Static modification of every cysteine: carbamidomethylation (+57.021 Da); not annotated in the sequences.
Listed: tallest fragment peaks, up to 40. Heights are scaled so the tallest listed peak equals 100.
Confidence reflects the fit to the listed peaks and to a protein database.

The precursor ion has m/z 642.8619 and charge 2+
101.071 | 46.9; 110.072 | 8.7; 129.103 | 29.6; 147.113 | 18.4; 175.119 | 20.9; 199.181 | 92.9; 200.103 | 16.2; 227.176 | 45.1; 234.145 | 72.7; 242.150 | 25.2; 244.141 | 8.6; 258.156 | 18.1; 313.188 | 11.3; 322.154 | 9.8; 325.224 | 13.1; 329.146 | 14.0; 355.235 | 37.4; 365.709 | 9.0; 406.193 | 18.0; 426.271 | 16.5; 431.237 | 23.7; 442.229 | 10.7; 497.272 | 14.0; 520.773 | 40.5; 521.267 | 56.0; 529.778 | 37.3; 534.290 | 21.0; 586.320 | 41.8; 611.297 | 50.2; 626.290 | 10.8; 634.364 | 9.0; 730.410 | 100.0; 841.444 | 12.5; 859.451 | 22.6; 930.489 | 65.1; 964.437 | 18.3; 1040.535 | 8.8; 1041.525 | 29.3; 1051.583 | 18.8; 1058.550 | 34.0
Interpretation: ILQAEPVKGDSK
Chance of being right: 99%
Close rivals: none in contention
PTMs: none
Share of listed intensity explained: 85%
From protein: TLDc domain-containing protein (Esi_0010_0088, D8LBZ9)
Protein's organism: Ectocarpus siliculosus
Neutral mass: 1283.709 Da
Residues whose order the peaks leave open: P6-V7, G9-D10
Ions assigned:
101.071	immonium Q
129.103	y1-H2O
147.113	y1
199.181	a2
200.103	int(QA)
227.176	b2
234.145	y2
242.150	int(LQ)
313.188	int(LQA)
325.224	int(PVK)
329.146	int(QAE)
355.235	b3
365.709	y7^2
406.193	y4
426.271	b4
442.229	int(LQAE)
497.272	int(PVKGD)
520.773	y10-H2O^2
521.267	y10-NH3^2
529.778	y10^2
534.290	y5
586.320	y11^2
730.410	y7
841.444	y8-H2O
859.451	y8
930.489	y9
1040.535	y10-H2O
1041.525	y10-NH3
1051.583	b10
1058.550	y10

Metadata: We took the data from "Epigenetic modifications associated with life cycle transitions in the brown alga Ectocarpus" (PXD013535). Species sampled: Ectocarpus siliculosus. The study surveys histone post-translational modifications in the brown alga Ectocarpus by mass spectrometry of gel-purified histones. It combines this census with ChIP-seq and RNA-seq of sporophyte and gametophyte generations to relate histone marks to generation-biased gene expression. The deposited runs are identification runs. Sample details: strain: Ec32; material: histones from isolated nuclei; extract: acid-extracted histones, SDS-PAGE gel band, protease digest. Enzyme: trypsin. The peptide ions were fragmented by HCD; the mass spectrometer was Q Exactive HF-X.